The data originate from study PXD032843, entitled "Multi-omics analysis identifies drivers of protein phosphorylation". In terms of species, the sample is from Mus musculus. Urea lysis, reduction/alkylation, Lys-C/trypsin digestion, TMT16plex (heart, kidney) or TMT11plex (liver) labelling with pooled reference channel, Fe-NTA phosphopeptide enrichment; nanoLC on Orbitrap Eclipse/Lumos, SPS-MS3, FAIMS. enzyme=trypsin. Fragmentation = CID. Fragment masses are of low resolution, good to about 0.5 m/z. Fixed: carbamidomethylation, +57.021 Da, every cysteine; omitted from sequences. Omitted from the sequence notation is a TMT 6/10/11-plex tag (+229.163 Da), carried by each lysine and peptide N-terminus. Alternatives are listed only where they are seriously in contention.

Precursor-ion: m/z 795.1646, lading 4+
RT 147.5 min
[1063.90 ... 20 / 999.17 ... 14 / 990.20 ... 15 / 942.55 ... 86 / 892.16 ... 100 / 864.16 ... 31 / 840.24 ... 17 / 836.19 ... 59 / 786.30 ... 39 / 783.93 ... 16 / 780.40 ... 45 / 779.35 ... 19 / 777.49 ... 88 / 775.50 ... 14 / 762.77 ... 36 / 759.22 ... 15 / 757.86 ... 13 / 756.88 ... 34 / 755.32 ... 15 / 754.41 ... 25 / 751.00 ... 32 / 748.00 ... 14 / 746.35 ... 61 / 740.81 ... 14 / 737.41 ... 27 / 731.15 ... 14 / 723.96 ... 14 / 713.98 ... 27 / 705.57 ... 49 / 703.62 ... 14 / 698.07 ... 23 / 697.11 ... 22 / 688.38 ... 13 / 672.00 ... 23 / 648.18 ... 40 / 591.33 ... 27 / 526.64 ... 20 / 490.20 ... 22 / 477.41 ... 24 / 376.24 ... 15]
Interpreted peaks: y16(2+) = 892.16, y17(2+) = 942.55, y18(2+) = 999.17, y21(3+) = 780.40, y18-H2O(2+) = 990.20, y19(2+) or y20-H3PO4(2+) = 1063.90
Peptide candidates:
1) EAAGPGGALVELTPTPGGLALVS(ph)PYHTHR, probability 50%
2) EAAGPGGALVELTPTPGGLALVSPY(ph)HTHR, probability 30%
3) EAAGPGGALVELTPTPGGLALVSPYHT(ph)HR, probability 10%